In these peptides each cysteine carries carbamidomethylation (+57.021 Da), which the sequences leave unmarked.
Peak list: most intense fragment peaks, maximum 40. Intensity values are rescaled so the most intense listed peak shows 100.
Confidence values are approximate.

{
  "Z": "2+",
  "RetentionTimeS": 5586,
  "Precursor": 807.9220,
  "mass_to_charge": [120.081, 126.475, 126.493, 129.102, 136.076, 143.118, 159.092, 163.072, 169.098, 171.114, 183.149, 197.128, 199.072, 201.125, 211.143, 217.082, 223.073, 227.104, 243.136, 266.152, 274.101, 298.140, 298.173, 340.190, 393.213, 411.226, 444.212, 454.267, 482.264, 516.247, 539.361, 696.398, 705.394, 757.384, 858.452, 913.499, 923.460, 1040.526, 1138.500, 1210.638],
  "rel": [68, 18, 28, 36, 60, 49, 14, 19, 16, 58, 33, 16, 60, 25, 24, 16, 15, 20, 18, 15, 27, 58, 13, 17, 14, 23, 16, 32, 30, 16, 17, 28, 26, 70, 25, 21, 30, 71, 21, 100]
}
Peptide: APEALFQPSVLGLESG (85%); something unlisted (15%)
Modifications: none | Theoretical neutral mass: 1613.8301 Da | Precursor error: -0.4 ppm | Intensity explained: 64% | Bond coverage: 7 of 15 | Observed mass: 1613.829 Da | Peptide ends: one end was not made by the enzyme
Labelled peaks:
| m/z | ion |
|---|---|
| 120.081 | Imm-F |
| 143.118 | LG-CO internal |
| 163.072 | y2 |
| 169.098 | b2 |
| 171.114 | LG internal |
| 199.072 | ES-H2O internal |
| 217.082 | ES internal |
| 227.104 | PE internal |
| 243.136 | LE internal |
| 274.101 | y3-H2O |
| 298.140 | b3 |
| 411.226 | PEAL internal |
| 444.212 | y5-H2O |
| 454.267 | a5 |
| 482.264 | b5 |
| 757.384 | b7 |
| 858.452 | y9 |
| 923.460 | b9-H2O |
| 1040.526 | b10 |
| 1210.638 | b12 |

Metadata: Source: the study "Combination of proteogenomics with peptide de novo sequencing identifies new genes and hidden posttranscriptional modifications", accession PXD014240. Organism: Sordaria macrospora. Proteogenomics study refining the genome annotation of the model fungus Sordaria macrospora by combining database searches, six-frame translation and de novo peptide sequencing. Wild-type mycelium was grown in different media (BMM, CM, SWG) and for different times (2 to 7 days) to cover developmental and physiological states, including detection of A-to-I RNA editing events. Conditions of this sample: strain: R19027 (wild type); genotype: wild type; genome: PRJNA391581; material: mycelium; time: 7 days; medium: BMM liquid medium; method: trypsin digestion, pH 8. For digestion, trypsin was used.